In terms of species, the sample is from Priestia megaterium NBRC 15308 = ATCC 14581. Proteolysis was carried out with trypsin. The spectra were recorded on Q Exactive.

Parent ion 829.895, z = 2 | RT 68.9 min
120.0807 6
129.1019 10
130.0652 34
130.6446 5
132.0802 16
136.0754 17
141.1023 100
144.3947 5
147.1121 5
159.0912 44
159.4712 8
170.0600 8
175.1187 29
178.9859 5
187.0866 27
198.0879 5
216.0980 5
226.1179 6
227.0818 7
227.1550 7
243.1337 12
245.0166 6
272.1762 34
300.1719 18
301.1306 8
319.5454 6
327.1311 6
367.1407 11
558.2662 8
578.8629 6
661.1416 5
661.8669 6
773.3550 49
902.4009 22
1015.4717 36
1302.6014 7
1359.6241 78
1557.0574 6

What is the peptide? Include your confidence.
IWGGTELESQYGYR [98%]

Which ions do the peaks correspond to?
1359.6241 = y12, 773.3550 = y6, 159.0912 = Imm-W, 1015.4717 = y8, 272.1762 = a2, 175.1187 = y1, 902.4009 = y7, 300.1719 = b2, 136.0754 = Imm-Y, 243.1337 = int. EL, 558.2662 = y4, 301.1306 = int. WGG, 1302.6014 = y11, 216.0980 = int. SQ, 198.0879 = int. SQ-H2O